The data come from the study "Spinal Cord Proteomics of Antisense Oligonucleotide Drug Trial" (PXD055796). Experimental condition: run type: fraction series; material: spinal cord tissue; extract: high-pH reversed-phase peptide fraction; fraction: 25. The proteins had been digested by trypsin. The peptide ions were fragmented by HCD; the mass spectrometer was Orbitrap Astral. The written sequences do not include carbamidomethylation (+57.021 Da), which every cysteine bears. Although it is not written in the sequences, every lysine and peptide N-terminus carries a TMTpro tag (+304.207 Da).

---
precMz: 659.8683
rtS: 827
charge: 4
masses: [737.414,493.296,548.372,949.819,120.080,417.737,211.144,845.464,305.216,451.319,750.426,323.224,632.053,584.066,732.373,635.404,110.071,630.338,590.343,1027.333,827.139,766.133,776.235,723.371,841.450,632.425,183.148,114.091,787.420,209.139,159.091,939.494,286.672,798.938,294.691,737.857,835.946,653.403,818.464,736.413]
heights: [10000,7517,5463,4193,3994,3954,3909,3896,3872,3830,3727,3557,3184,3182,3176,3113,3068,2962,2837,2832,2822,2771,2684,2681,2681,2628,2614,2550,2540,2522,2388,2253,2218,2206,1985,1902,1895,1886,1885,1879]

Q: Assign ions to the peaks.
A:
| m/z | ion |
|---|---|
| 451.319 | y(1) |
| 548.372 | y(2) |
| 635.404 | y(3) |
| 750.426 | y(4) |
| 732.373 | y(10)++ |
| 845.464 | y(12)++ |
| 493.296 | b(2) |
| 590.343 | b(3) |
| 737.414 | b(4) |
| 723.371 | y(10)-H2O++ |
| 183.148 | internal-PI-CO |
| 211.144 | internal-PI |
| 110.071 | immonium H |
| 120.080 | immonium F |
| 305.216 | whole tag |

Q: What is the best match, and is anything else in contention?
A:
#1 TSPFPILLSFENHVDSPK: high

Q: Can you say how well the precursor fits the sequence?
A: theoretical_mz=659.8699; error=-2.5 ppm.